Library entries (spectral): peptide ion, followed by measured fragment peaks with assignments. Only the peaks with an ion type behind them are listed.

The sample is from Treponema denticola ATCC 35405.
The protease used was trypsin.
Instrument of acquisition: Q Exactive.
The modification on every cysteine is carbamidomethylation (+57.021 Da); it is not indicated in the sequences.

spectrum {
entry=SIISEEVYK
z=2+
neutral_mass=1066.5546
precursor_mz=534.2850
129.102; 360 y1-H2O
130.086; 103 y1-NH3
136.076; 127 imm Y
147.113; 159 y1
173.129; 999 a2
183.113; 36 b2-H2O
189.087; 29 int(SE-CO)
199.071; 18 int(SE-H2O)
201.123; 226 b2
217.082; 117 int(SE)
229.117; 36 int(EV)
259.092; 51 int(EE)
292.165; 33 y2-H2O
310.176; 200 y2
312.155; 47 int(ISE-H2O)
328.113; 22 int(SEE-H2O)
330.167; 26 int(ISE)
346.124; 218 int(SEE)
358.161; 33 int(EEV)
409.244; 67 y3
445.193; 108 int(SEEV)
459.209; 79 int(ISEE)
520.277; 20 y4-H2O
530.285; 24 b5
538.288; 37 y4
649.315; 17 y5-H2O
667.329; 30 y5
754.361; 142 y6
867.445; 93 y7
}
Match confidence: 99%

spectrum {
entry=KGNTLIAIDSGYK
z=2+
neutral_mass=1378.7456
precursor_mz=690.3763
129.102; 999 y1-H2O
130.086; 299 y1-NH3
136.076; 466 imm Y
147.113; 418 y1
283.138; 55 b3-NH3
300.155; 129 int(AID)
310.176; 151 y2
367.198; 66 y3
454.229; 248 y4
496.283; 53 b5-H2O
569.255; 87 y5
682.337; 65 y6
753.378; 118 y7
866.464; 107 y8
}
Match confidence: 90%

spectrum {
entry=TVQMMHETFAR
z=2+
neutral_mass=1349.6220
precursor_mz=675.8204
120.081; 174 imm F
158.092; 69 y1-NH3
173.129; 999 a2
175.119; 373 y1
201.123; 318 b2
329.182; 329 b3
380.692; 132 y6++
494.273; 269 y4
566.756; 109 y9-H2O++
567.248; 167 y9-NH3++
605.305; 53 y5-H2O
623.315; 299 y5
760.375; 405 y6
891.416; 341 y7
1022.454; 319 y8
1133.488; 114 y9-NH3
1150.509; 269 y9
}
Match confidence: 99%

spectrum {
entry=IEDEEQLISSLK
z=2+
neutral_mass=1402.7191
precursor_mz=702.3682
129.102; 982 y1-H2O
130.086; 295 y1-NH3
147.113; 476 y1
215.139; 999 a2
243.134; 381 b2
260.197; 162 y2
347.229; 168 y3
353.182; 75 int(EQL-H2O)
356.110; 75 int(EDE-H2O)
358.161; 178 b3
371.193; 79 int(EQL)
374.119; 164 int(EDE)
434.261; 626 y4
502.177; 188 int(DEEQ)
547.345; 276 y5
660.431; 198 y6
771.461; 97 y7-NH3
788.490; 115 y7
917.531; 126 y8
1046.575; 92 y9
1161.600; 236 y10
1290.639; 112 y11
}
Match confidence: 99%

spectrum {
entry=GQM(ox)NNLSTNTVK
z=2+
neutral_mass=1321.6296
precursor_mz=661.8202
129.102; 999 y1-H2O
130.086; 374 y1-NH3
147.113; 589 y1
158.093; 69 a2
169.061; 165 b2-NH3
186.087; 263 b2
246.181; 110 y2
299.134; 155 int(TNT-H2O)
317.146; 77 int(TNT)
333.123; 56 b3
347.229; 129 y3
376.130; 70 int(M(ox)NN)
444.250; 125 y4-NH3
461.274; 82 y4
562.317; 132 y5
649.353; 376 y6
876.482; 86 y8
990.529; 98 y9
1073.565; 67 y10-CH4SO
}
Match confidence: 99%

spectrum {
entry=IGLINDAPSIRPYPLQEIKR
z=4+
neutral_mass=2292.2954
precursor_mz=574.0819
136.076; 72 imm Y
143.118; 196 a2
158.093; 31 y1-NH3
171.113; 210 b2
175.119; 298 y1
183.113; 120 int(SI-H2O)
199.180; 147 int(LI-CO)
201.123; 130 int(SI)
202.082; 48 int(ND-CO)
227.175; 33 int(LI)
228.135; 54 int(IN)
230.077; 270 int(ND)
284.197; 188 b3
286.187; 32 y2-NH3
301.114; 98 int(NDA)
303.215; 20 y2
328.691; 34 y5-NH3++
343.161; 83 int(IND)
416.299; 82 y3
454.278; 50 int(PSIR)
532.979; 96 y13+++
545.342; 107 y4
650.380; 45 y10++
656.374; 41 y5-NH3
673.399; 151 y5
706.922; 38 y11++
714.392; 70 int(PSIRPY)
750.438; 131 y12++
790.454; 128 y13-NH3++
798.964; 999 y13++
825.971; 51 y14-NH3++
834.483; 590 y14++
891.997; 168 y15++
940.513; 72 y16-NH3++
949.014; 233 y16++
949.519; 313 y16++ 13C
1005.553; 64 y17++
1143.651; 164 y9
}
Match confidence: 99%